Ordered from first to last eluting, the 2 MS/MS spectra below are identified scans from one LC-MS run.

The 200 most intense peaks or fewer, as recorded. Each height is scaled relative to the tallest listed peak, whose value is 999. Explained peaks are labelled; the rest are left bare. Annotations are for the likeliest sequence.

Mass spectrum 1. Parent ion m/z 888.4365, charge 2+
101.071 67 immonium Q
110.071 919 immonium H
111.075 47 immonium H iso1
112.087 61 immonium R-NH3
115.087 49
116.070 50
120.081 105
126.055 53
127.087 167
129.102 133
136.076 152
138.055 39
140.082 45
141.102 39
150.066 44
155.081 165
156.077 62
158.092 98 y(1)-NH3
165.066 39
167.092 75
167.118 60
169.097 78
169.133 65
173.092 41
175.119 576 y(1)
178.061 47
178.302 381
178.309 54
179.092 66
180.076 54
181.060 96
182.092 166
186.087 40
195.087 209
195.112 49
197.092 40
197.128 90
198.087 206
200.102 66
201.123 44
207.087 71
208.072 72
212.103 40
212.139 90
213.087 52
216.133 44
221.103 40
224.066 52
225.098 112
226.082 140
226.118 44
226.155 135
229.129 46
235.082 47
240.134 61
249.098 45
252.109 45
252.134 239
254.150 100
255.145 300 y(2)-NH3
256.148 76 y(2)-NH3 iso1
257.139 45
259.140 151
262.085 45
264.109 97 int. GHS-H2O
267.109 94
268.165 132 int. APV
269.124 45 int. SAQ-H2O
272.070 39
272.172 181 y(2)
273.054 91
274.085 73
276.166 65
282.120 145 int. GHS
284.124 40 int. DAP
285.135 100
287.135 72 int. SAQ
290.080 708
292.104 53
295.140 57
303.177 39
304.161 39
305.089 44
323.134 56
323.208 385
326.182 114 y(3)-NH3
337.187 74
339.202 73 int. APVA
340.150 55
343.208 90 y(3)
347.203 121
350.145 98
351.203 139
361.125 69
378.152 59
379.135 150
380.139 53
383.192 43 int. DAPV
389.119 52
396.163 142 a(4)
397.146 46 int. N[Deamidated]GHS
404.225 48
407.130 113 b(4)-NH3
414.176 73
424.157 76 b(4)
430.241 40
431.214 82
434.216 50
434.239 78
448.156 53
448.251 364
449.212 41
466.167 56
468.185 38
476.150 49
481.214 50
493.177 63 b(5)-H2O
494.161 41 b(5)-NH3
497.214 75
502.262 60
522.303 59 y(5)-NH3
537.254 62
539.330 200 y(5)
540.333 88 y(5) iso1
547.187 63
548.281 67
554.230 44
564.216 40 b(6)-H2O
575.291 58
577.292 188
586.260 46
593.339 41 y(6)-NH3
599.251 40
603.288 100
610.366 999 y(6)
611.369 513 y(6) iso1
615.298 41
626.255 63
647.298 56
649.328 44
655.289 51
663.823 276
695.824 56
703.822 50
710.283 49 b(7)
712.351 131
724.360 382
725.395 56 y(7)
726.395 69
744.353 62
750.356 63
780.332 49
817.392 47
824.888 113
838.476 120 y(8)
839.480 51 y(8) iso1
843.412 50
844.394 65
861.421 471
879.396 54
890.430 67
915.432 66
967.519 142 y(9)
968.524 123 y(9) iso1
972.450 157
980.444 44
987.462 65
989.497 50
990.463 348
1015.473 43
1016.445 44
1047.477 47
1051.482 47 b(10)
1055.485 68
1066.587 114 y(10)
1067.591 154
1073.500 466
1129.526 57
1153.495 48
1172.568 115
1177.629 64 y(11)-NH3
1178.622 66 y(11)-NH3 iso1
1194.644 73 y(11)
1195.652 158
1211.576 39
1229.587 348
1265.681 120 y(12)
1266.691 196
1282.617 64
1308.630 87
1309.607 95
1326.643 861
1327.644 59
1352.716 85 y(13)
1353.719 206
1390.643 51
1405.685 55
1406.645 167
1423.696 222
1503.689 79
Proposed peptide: NN[Deamidated]GHSAQVEIDAPVAPR - fairly high / N[Deamidated]NGHSAQVEIDAPVAPR - very low
Localization is not certain.
Modified residues: deamidation on N2 | Chemical formula: C74H118N24O27 | Theoretical neutral mass: 1774.8598 Da | Share of listed intensity explained: 29%

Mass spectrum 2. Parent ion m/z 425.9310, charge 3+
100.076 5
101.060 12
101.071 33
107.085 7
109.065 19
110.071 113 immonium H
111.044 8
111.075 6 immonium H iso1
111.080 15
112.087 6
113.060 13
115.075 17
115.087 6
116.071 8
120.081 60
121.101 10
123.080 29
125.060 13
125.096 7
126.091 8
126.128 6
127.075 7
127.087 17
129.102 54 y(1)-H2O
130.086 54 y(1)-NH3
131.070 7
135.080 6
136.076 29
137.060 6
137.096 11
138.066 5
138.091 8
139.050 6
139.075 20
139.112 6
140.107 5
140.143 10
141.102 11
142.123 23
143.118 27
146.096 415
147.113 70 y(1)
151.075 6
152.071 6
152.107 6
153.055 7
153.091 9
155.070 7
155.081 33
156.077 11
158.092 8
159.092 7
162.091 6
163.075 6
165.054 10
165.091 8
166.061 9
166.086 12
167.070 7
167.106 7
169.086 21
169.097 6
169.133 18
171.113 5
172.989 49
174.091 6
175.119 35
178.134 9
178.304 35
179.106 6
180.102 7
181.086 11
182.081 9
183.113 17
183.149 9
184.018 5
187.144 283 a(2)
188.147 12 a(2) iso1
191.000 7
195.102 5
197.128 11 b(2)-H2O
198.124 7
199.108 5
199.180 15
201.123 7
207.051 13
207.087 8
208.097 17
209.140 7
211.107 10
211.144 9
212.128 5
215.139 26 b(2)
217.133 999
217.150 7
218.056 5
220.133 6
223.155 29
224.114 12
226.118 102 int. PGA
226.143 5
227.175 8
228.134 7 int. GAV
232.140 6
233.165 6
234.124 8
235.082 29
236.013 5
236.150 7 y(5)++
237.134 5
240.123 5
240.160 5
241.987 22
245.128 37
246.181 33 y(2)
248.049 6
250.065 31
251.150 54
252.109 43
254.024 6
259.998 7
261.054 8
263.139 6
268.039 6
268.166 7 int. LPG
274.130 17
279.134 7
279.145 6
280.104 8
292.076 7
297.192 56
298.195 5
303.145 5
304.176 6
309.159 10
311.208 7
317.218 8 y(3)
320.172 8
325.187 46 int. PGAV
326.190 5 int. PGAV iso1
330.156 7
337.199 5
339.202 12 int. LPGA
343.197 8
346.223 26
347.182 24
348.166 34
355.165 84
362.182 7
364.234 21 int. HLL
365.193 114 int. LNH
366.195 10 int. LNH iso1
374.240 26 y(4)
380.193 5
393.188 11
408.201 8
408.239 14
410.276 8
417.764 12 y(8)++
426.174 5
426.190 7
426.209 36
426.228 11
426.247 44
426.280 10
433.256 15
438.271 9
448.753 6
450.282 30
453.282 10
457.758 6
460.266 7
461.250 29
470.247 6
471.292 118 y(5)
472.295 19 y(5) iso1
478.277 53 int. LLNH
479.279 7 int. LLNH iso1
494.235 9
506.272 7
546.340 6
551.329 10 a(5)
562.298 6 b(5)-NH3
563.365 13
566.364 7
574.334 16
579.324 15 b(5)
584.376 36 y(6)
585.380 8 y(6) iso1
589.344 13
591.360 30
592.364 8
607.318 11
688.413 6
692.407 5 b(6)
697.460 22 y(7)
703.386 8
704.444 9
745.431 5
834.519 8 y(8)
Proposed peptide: TLLNHLLPGAVK - high
Modified residues: none | Chemical formula: C59H102N16O15 | Theoretical neutral mass: 1274.7711 Da | Share of listed intensity explained: 27% | From protein: Transgelin (O3P69_001276, A0AAW0USA0)

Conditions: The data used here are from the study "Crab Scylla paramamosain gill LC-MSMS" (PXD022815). This one is from Scylla paramamosain. The peptides come from proteins digested with trypsin. Run on Orbitrap Fusion Lumos, fragmented with HCD.